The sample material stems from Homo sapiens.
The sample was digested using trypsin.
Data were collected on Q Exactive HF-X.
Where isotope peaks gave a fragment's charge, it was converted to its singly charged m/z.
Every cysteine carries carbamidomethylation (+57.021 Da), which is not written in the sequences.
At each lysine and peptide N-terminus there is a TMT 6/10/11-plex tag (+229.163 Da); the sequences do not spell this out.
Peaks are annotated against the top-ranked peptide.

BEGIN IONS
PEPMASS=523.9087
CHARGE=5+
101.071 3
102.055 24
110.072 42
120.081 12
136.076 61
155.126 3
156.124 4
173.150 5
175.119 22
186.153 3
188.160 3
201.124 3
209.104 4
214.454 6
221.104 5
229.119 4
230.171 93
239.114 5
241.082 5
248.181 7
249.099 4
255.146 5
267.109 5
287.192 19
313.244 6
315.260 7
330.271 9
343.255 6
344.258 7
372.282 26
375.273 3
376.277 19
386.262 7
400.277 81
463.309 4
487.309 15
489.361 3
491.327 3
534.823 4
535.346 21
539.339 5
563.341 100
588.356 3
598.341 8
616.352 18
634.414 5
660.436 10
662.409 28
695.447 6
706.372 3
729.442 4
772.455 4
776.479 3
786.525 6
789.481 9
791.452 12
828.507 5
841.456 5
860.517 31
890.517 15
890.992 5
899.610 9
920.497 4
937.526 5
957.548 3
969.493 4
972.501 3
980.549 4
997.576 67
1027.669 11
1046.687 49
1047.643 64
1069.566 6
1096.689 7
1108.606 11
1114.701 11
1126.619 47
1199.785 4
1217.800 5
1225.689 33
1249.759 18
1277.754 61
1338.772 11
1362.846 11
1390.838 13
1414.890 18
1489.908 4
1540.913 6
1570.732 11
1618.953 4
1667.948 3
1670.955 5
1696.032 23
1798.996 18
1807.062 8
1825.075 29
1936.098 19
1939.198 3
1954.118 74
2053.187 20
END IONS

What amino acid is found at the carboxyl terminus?
It is arginine (R).

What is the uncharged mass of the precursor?
In daltons, 2614.507, from (m/z − 1.00728) × 5.

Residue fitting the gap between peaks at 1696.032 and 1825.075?
The difference is 129.043, which corresponds to glutamate (E), residue mass 129.043.

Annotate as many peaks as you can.
y1 +R 175.119
y3 +KQ 660.436
y4 +E 789.481
y5 +A 860.517
y6 +H 997.576
y7 +E 1126.619
y8 +V 1225.689
y9 +I 1338.772
y10 +K 1696.032
y11 +E 1825.075
y12 +E 1954.118
y13 +V 2053.187
b1 +G 287.192
b2 +L 400.277
b3 +Y 563.341
b4 +V 662.409
b5 +E 791.452
b6 +E 920.497
b7 +K 1277.754
b8 +I 1390.838
b9 +V 1489.908
b10 +E 1618.953
y4-NH3 772.455
y6-NH3 980.549
y11-H2O 1807.062
y12-H2O 1936.098
a2 372.282
a3 535.346
a4 634.414
a7 1249.759
a8 1362.846
VE-CO internal 201.124
HA internal 209.104
VE internal 229.119
EH-CO internal 239.114
EH-H2O internal 249.099
EH internal 267.109
EK internal 487.309
EEK-H2O internal 598.341
EEK internal 616.352
EEKI internal 729.442
imm Q 101.071
imm E 102.055
imm H 110.072
imm Y 136.076
cleaved tag 230.171

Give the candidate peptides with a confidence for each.
GLYVEEKIVEHAEKQR
Estimated confidence: 99%

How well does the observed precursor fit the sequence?
Since the calculated m/z is 523.9083, the error works out to +0.8 ppm.

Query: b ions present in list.
b1, b2, b3, b4, b5, b6, b7, b8, b9 and b10.